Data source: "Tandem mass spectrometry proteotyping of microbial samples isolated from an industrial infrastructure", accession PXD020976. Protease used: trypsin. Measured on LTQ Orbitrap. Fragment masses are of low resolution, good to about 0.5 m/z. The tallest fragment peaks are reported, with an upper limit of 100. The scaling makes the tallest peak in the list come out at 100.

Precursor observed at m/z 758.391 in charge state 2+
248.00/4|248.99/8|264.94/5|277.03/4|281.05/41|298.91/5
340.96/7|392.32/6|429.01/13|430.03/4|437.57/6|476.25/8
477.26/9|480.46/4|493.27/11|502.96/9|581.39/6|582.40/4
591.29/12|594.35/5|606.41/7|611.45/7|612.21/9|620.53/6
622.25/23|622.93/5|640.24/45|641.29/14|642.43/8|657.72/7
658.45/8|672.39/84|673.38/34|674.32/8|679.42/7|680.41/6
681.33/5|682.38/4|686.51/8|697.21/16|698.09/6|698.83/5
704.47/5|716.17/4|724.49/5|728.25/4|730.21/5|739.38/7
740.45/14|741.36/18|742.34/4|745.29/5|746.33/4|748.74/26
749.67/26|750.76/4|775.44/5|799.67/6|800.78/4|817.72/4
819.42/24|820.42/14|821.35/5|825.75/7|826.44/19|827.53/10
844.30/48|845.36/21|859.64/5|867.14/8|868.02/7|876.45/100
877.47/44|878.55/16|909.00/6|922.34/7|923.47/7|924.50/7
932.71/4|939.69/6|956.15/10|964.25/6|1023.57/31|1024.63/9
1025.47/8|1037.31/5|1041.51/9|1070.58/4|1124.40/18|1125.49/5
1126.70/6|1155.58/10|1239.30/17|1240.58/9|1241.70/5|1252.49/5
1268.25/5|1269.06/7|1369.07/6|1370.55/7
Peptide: LYDTFGFPVDLTK
Match confidence: 99%
Modifications: none
Molecular formula: C73H106N14O21
Explained intensity: 55%
Precursor neutral mass: 1514.767 Da
Fragment assignments:
248.00	y2
476.25	y4
672.39	y6
819.42	y7
876.45	y8
1023.57	y9
1124.40	y10
277.03	b2
392.32	b3
493.27	b4
640.24	b5
697.21	b6
844.30	b7
1155.58	b10
622.25	b5-H2O
826.44	b7-H2O
248.99	a2
612.21	a5
1240.58	a11
749.67	p-H2O++
641.29	b5 13C
673.38	y6 13C
698.09	b6 13C
820.42	y7 13C
827.53	b7-H2O 13C
845.36	b7 13C
877.47	y8 13C
1024.63	y9 13C
1125.49	y10 13C